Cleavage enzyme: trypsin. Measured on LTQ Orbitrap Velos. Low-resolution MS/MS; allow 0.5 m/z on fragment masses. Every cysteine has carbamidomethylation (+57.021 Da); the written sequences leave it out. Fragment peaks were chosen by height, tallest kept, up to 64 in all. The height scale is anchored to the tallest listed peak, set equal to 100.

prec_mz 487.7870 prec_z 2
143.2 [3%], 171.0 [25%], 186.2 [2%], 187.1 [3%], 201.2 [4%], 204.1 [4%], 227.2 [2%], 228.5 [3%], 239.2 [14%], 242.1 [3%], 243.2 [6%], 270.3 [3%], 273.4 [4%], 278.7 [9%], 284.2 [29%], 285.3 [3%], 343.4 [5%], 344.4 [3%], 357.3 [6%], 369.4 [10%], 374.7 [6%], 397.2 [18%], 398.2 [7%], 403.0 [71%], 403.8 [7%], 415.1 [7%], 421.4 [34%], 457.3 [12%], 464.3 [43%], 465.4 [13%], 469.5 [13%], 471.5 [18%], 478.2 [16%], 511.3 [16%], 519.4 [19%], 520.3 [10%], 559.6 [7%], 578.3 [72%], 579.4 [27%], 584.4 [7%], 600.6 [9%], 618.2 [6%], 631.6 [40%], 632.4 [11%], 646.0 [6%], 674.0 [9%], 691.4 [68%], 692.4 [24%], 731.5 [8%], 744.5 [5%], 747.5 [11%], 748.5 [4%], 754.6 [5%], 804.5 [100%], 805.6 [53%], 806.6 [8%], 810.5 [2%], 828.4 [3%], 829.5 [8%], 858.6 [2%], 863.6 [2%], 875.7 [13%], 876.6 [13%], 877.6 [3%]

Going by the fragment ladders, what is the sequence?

The precursor at m/z 487.7870, charge 2+, has a neutral mass of 973.559 Da.

The y ladder begins at 19.018 (water plus a proton) and is read from the C-terminus:
y2 204.1: +185.1 = possibly A + N, or G + K/Q (order not shown)
y4 464.3: +260.2 = possibly E + M, or F + L/I, or L/I + M(+15.99), or P + Y (order not shown)
y5 578.3: +114.0 = N
y6 691.4: +113.1 = L/I
y7 804.5: +113.1 = L/I
y8 875.7: +71.2 = A
Remaining mass between the last y ion and MH+: 98.9 = V

b ladder from the N-terminus, baseline proton = 1.007:
b2 171.0: +170.0 = possibly A + V, or G + L/I (order not shown)
b3 284.2: +113.2 = L/I
b4 397.2: +113.0 = L/I
b5 511.3: +114.1 = N
b(n) 828.4: +317.1 = possibly M + W (order not shown)
Subtract the last b ion from the whole peptide (MH+, less water): 128.2 = K/Q

Given the precursor mass, the b ion at 828.4 and the y ion at 204.1 break bonds that are 56.9 apart: G

The steps fix VALLN<gap 260.2>G(K/Q), where a mass stands for residues that they leave open. Leu and Ile weigh the same, so both are written L.

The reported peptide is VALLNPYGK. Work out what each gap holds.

PY accounts for the 260.2 gap (calc. 260.116).
Total: 973.560 Da calculated, 973.559 Da from the precursor.

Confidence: 99%
Marked peaks: 204.1 y2 | 464.3 y4 | 578.3 y5 | 691.4 y6 | 804.5 y7 | 403.0 y7++ | 875.7 y8 | 171.0 b2 | 284.2 b3 | 397.2 b4 | 511.3 b5 | 828.4 b8 | 186.2 y2-H2O | 187.1 y2-NH3 | 810.5 b8-H2O | 143.2 a2 | 398.2 b4 M+1 | 465.4 y4 M+1 | 579.4 y5 M+1 | 692.4 y6 M+1 | 805.6 y7 M+1